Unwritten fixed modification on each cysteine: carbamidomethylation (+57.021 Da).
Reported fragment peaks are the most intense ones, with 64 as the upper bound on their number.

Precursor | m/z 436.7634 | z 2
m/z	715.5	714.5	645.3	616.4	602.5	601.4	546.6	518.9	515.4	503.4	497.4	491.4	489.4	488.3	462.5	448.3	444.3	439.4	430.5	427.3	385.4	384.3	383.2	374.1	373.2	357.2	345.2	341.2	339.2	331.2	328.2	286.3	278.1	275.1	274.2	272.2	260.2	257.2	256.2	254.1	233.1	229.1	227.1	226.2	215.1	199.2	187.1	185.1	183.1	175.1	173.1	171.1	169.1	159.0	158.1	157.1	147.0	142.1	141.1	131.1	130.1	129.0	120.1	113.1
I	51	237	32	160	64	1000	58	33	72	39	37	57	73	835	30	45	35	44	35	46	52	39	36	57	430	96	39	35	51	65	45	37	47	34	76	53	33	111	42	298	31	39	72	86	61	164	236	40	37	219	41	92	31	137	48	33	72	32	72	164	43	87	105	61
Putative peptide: GTILDVVR (0.99)
Mods: none
Theoretical neutral mass: 871.5127 Da
Precursor error: -0.5 ppm
Bond coverage: 6 of 7
Precursor neutral mass: 871.512 Da
Labelled peaks: a2+ = 131.1; b2-H2O+ = 141.1; y1-H2O+ = 157.1; y1-NH3+ = 158.1; b2+ = 159.0; y1+ = 175.1; b3-H2O+ = 254.1; y2-H2O+ = 256.2; y2-NH3+ = 257.2; b3+ = 272.2; y2+ = 274.2; a4+ = 357.2; y3+ = 373.2; y3+ iso1 = 374.1; b4+ = 385.4; y4+ = 488.3; y4+ iso1 = 489.4; y5+ = 601.4; y5+ iso1 = 602.5; y6+ = 714.5; y6+ iso1 = 715.5

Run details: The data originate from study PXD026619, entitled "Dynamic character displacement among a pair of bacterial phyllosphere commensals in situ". Species listed for the study: Rhizobium sp. Leaf68 and Sphingomonas sp. Leaf257. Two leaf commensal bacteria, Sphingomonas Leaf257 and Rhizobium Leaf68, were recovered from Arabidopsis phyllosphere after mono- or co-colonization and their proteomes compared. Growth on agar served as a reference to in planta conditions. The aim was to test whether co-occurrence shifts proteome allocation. Enzyme used for proteolysis: trypsin. Data were collected with HCD fragmentation on Orbitrap Fusion. Fragment tolerance: 0.5 m/z.